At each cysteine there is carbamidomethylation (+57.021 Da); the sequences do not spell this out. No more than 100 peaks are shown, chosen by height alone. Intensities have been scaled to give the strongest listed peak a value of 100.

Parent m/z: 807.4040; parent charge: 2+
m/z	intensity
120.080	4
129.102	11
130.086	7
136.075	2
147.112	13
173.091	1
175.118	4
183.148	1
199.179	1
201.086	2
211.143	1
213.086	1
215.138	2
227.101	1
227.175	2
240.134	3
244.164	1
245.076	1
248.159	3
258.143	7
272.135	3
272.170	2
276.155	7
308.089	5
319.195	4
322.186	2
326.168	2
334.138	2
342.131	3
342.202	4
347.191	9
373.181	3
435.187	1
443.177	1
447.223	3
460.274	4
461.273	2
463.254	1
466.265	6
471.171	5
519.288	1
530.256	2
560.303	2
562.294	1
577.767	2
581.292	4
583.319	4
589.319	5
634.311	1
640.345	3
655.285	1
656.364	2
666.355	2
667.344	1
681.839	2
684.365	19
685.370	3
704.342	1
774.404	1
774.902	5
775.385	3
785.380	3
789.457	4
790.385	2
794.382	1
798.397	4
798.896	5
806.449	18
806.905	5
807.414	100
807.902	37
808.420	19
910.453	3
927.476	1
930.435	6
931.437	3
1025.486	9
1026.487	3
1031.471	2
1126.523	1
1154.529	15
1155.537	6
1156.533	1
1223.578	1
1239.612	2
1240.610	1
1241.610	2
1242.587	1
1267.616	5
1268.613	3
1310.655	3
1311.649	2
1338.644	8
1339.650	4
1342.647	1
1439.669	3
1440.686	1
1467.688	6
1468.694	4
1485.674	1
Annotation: {"147.112": "y1", "276.155": "y2", "347.191": "y3", "460.274": "y4", "589.319": "y5", "704.342": "y6", "930.435": "y8", "1031.471": "y9", "1241.610": "y11", "272.135": "b2", "373.181": "b3", "583.319": "b5", "684.365": "b6", "910.453": "b8", "1025.486": "b9", "1154.529": "b10", "577.767": "b10 2+", "1267.616": "b11", "634.311": "b11 2+", "1338.644": "b12", "1467.688": "b13", "129.102": "y1-H2O", "130.086": "y1-NH3", "258.143": "y2-H2O", "1439.669": "y13-H2O", "666.355": "b6-H2O", "667.344": "b6-NH3", "447.223": "b8-NH3 2+", "1239.612": "a11", "1310.655": "a12", "798.397": "p-H2O 2+", "798.896": "p-NH3 2+", "173.091": "int AE-CO", "183.148": "int PL-CO", "201.086": "int AE", "211.143": "int PL", "215.138": "int LT", "227.101": "int PE", "245.076": "int ED", "342.131": "int PED", "443.177": "int TPED", "471.171": "int PEDE", "685.370": "b6 isotope", "931.437": "y8 isotope", "1026.487": "b9 isotope", "1155.537": "b10 isotope", "1156.533": "b10 2nd isotope", "1240.610": "a11 isotope", "1268.613": "b11 isotope", "1311.649": "a12 isotope", "1339.650": "b12 isotope", "1468.694": "b13 isotope"}
Likeliest peptide: RDTPLTPEDELAEK
Confidence: 99%
Lower-ranked matches: none
Mods: none
Protein match: Eukaryotic translation initiation factor 3 subunit J-A (eif3ja, Q7SXU0)
Location: 94-107
Protein's organism: Danio rerio
Measured neutral mass: 1612.793 Da

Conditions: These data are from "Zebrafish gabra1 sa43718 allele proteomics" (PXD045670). The sample was taken from Danio rerio. Recorded for this sample: material: whole brain homogenate. The proteins were cleaved with trypsin. The spectra were recorded on Q Exactive.